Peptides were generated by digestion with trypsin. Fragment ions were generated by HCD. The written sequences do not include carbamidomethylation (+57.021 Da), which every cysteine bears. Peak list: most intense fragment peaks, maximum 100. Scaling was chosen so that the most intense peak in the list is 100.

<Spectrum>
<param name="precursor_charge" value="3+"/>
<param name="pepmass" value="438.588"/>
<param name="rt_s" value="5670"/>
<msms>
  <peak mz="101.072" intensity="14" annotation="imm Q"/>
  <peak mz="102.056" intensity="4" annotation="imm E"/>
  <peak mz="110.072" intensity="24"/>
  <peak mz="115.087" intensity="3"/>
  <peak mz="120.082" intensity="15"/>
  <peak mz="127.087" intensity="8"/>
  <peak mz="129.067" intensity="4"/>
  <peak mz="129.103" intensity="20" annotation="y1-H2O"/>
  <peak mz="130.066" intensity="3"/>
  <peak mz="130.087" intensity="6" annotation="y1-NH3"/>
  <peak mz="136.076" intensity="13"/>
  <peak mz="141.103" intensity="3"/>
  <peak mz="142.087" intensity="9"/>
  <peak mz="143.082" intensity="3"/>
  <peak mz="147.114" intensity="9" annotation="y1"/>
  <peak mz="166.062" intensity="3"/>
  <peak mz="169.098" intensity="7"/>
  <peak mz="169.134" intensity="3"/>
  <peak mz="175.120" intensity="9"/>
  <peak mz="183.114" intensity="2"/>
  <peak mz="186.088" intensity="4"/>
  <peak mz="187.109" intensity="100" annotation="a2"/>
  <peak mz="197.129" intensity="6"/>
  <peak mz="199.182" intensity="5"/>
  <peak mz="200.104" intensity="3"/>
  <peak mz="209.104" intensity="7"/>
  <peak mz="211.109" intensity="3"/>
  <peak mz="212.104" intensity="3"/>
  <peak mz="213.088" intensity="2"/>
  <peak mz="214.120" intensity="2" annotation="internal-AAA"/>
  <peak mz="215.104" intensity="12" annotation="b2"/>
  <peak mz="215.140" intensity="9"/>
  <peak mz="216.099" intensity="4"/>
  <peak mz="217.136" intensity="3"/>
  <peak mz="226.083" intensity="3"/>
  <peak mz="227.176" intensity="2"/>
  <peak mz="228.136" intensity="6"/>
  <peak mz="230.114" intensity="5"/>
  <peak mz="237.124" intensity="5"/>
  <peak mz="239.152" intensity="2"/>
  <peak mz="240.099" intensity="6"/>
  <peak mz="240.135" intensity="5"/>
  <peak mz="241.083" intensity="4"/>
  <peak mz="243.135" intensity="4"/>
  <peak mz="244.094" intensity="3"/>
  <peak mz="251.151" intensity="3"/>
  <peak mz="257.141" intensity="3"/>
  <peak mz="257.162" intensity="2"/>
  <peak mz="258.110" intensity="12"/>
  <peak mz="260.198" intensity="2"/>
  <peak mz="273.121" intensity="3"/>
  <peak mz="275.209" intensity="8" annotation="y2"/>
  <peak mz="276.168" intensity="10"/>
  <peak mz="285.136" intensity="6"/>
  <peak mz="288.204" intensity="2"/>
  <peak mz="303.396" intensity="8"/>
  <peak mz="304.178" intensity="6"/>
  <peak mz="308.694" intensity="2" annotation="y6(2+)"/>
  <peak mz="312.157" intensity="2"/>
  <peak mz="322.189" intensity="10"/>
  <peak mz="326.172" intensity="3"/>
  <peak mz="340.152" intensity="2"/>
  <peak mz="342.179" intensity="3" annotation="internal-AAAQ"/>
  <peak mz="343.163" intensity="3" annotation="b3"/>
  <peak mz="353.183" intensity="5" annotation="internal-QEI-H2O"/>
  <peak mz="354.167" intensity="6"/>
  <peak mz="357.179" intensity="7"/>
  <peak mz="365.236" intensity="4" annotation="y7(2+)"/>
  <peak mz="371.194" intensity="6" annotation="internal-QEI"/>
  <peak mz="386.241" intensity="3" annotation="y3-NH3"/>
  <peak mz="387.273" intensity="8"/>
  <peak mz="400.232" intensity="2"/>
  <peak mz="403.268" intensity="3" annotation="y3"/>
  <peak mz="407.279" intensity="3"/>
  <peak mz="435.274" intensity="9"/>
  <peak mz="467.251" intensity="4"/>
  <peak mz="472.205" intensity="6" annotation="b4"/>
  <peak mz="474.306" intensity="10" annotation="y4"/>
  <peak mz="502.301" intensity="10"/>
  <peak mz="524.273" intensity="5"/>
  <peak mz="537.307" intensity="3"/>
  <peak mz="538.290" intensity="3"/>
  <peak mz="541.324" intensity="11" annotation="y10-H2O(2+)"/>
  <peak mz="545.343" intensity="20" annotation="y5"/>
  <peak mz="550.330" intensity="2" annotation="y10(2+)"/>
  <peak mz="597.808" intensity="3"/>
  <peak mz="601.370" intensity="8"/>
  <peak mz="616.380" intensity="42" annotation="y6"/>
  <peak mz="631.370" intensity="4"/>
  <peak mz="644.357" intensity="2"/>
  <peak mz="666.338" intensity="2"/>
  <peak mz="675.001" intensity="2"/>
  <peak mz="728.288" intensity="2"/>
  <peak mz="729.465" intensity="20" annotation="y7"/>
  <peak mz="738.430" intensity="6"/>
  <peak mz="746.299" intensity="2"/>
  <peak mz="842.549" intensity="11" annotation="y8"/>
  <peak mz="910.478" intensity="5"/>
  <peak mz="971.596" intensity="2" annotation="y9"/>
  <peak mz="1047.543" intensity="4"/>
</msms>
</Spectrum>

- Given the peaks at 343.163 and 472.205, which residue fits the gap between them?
  The gap is 129.042, which matches glutamate (E), residue mass 129.043.

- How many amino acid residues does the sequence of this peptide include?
  12 residues.

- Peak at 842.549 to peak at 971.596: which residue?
  For a gap of 129.047, the match is glutamate (E), with residue mass 129.043.

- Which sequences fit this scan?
  * DVQEIIAAAQKK, confident, 99%
Probably mixed in: INELSGQIHFHGDHVDVLR, charge 5, m/z 438.03; its peaks: y1 175.120, b2 228.136, y2 288.204, b3 357.179, y3 387.273, y4 502.301, y5 601.370, y6 738.430, y8 910.478, y9 1047.543